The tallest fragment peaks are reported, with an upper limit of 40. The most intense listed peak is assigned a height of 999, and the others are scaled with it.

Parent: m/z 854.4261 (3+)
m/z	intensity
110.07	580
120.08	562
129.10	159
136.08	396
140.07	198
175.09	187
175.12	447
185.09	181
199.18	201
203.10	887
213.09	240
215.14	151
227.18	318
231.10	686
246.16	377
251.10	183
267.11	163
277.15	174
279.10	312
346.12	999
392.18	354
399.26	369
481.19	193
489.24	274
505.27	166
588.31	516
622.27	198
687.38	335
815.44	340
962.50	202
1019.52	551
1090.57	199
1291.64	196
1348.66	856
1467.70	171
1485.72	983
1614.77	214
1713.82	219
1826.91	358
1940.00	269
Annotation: 110.07 (imm(H)) | 120.08 (imm(F)) | 136.08 (imm(Y)) | 175.12 (y1) | 199.18 (int(LI-CO)) | 203.10 (a2) | 213.09 (b2-H2O) | 227.18 (int(LI)) | 231.10 (b2) | 246.16 (y2) | 251.10 (int(DY-CO)) | 267.11 (int(EH)) | 277.15 (int(YL)) | 279.10 (int(DY)) | 346.12 (b3) | 392.18 (int(DYL)) | 489.24 (y4) | 588.31 (y5) | 622.27 (b5) | 687.38 (y6) | 815.44 (y7) | 962.50 (y8) | 1019.52 (y9) | 1090.57 (y10) | 1291.64 (y12) | 1348.66 (y13) | 1467.70 (y14-H2O) | 1485.72 (y14) | 1614.77 (y15) | 1713.82 (y16) | 1826.91 (y17) | 1940.00 (y18)
Call: TEDYLIIVEHGSNAGFQVVNEAR
Chance of being right: 99%
Mods: none; Chemical formula: C112H173N31O38; Precursor error: +0.3 ppm; Matched intensity: 89%; Bonds covered: 18 of 22; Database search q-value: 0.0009; Precursor neutral mass: 2560.256 Da

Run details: Species in the dataset: Spodoptera frugiperda and Trichoplusia ni. Conditions of this sample: strain: Sf21; material: cells; extract: tryptic peptides, high pH reversed-phase prefractionated; method: MaxQuant Andromeda peak list, HCD FTMS. The enzyme used for digestion was trypsin. Fragment peaks have been charge-reduced to 1+ wherever their charge could be determined.